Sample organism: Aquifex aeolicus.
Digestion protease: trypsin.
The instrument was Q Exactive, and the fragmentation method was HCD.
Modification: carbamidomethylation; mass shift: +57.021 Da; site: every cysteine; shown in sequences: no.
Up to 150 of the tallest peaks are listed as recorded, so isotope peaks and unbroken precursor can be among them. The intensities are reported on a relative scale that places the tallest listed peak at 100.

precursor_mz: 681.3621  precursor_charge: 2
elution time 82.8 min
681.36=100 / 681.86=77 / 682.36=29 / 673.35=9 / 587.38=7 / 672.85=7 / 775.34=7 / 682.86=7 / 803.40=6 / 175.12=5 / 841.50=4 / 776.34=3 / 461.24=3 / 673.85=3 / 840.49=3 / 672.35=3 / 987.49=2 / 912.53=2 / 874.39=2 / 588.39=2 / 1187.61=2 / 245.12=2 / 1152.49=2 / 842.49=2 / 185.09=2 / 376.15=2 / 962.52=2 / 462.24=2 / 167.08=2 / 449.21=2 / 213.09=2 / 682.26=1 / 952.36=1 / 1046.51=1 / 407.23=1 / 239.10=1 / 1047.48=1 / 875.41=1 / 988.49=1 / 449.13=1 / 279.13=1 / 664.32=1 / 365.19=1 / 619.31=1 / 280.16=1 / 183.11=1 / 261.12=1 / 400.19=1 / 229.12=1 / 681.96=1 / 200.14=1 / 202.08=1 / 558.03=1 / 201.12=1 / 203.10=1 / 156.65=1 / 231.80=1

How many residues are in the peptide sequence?
A total of 11 residues.

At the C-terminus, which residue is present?
R, that is, arginine.

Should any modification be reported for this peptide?
Negative.

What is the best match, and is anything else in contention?
RENPYDVLISR (prob. 99%)

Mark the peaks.
y1 (175.12) | y2-NH3 (245.12) | int. PYD (376.15) | b3 (400.19) | y5 (587.38) | y5 isotope (588.39) | parent-H2O++ (672.35) | parent-NH3++ (672.85) | parent-NH3++ isotope (673.35) | parent-NH3++ 2nd isotope (673.85) | parent++ (681.36) | parent++ isotope (681.86) | parent++ 2nd isotope (682.36) | parent++ 3rd isotope (682.86) | b6 (775.34) | b7 (874.39) | y8 (962.52) | b8 (987.49) | b8 isotope (988.49) | b10 (1187.61)

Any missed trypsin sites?
Missed cleavage count: 1; located after R1.

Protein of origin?
Porphobilinogen deaminase (hemC, O66621), residues 97 to 107.

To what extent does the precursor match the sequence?
-0.2 ppm, based on a calculated m/z of 681.3622.